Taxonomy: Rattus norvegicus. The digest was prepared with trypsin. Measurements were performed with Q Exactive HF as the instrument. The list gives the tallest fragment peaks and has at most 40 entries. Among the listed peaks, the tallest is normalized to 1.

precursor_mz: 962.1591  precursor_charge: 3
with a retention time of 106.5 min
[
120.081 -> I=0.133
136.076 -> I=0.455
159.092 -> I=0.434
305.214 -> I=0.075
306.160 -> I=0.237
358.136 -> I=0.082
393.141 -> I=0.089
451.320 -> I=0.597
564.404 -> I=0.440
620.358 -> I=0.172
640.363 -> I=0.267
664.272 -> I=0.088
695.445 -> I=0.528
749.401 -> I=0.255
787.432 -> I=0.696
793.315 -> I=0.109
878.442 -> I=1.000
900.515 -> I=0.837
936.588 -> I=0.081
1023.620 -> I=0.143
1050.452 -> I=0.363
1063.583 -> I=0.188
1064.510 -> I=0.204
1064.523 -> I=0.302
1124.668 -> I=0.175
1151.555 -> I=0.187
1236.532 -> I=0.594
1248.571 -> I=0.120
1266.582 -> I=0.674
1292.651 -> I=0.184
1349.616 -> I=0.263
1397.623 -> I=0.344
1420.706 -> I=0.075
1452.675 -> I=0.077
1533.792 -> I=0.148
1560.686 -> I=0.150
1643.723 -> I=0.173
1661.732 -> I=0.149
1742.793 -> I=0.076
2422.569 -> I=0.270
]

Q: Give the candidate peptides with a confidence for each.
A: (tmtpro)-SEVEEWSDMYTVTSQLMLK(tmtpro)
Confidence: firm

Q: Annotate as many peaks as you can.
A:
- 136.08: immonium Y
- 159.09: immonium W
- 305.21: intact tag
- 451.32: y1
- 564.40: y2
- 620.36: b3
- 695.45: y3
- 749.40: b4
- 878.44: b5
- 936.59: y5
- 1023.62: y6
- 1064.52: b6
- 1124.67: y7
- 1151.56: b7
- 1248.57: b8-H2O
- 1266.58: b8
- 1397.62: b9
- 1560.69: b10
- 1643.72: b11-H2O
- 1661.73: b11
- 1742.79: b12-H2O